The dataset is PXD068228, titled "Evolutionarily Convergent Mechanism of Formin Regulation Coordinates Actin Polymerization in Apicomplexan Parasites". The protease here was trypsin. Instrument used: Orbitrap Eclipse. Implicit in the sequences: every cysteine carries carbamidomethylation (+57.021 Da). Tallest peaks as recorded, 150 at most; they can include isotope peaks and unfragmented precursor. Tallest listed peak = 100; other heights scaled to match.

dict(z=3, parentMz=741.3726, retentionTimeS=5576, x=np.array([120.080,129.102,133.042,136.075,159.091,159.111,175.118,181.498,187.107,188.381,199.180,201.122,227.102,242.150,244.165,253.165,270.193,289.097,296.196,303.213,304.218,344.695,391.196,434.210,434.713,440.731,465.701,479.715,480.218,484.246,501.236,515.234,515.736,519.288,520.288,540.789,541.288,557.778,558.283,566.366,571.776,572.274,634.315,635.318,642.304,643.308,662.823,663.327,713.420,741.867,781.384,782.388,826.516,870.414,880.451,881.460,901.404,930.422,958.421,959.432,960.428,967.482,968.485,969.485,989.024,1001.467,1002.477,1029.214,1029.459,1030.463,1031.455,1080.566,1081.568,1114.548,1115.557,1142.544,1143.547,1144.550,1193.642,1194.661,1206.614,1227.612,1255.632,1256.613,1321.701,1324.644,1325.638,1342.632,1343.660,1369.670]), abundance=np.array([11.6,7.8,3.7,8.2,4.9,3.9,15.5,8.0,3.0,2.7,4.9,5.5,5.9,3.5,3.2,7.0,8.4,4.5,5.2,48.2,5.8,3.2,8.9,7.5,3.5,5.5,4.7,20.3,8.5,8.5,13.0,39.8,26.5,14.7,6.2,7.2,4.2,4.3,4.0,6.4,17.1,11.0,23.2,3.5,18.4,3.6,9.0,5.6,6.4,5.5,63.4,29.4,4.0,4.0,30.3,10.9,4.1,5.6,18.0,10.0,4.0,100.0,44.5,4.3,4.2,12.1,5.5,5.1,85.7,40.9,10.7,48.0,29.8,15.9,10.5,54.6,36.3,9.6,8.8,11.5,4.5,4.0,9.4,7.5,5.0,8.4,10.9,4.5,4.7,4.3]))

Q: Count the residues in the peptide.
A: Residues: 19.

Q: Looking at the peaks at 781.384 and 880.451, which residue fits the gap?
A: Between the peaks lies a gap of 99.067, matching valine (V), for which the residue mass is 99.068.

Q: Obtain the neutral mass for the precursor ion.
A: 2221.096 Da = 3 × (m/z − 1.00728).

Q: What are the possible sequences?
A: LRPCDVCGALLSVFDTDKR
ID confidence: 0.99

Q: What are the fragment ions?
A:
immonium F 120.080
immonium C(cam) 133.042
internal SV-CO 159.111
y_1 175.118
internal SV 187.107
internal LS 201.122
internal GAL 242.150
b_2-NH3 253.165
b_2 270.193
internal CGA 289.097
y_2 303.213
y_2+i 304.218
y_6(2+) 391.196
y_7(2+) 440.731
b_8(2+) 479.715
b_8(2+)+i 480.218
y_8(2+) 484.246
b_9(2+) 515.234
b_9(2+)+i 515.736
y_4 519.288
y_4+i 520.288
y_9(2+) 540.789
y_9(2+)+i 541.288
b_10(2+) 571.776
b_10(2+)+i 572.274
y_5 634.315
y_5+i 635.318
b_5 642.304
b_5+i 643.308
b_12-H2O(2+) 662.823
b_12-H2O(2+)+i 663.327
y_6 781.384
y_6+i 782.388
y_7 880.451
y_7+i 881.460
b_7 901.404
a_8 930.422
b_8 958.421
b_8+i 959.432
b_8+2i 960.428
y_8 967.482
y_8+i 968.485
y_8+2i 969.485
a_9 1001.467
a_9+i 1002.477
b_9 1029.459
b_9+i 1030.463
y_9 1080.566
y_9+i 1081.568
a_10 1114.548
a_10+i 1115.557
b_10 1142.544
b_10+i 1143.547
b_10+2i 1144.550
y_10 1193.642
b_11 1255.632
y_12 1321.701
b_12-H2O 1324.644
b_12-NH3 1325.638

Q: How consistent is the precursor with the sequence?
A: Theoretical m/z 741.3734; mass error -1.1 ppm.

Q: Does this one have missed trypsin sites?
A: 1 left uncut: after K18.

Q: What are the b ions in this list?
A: b2, b5, b7, b8, b9, b10 and b11.

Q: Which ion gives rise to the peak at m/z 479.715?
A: Ion b_8(2+) is the peak at m/z 479.715: the first 8 residues (LRPCDVCG), charge 2+.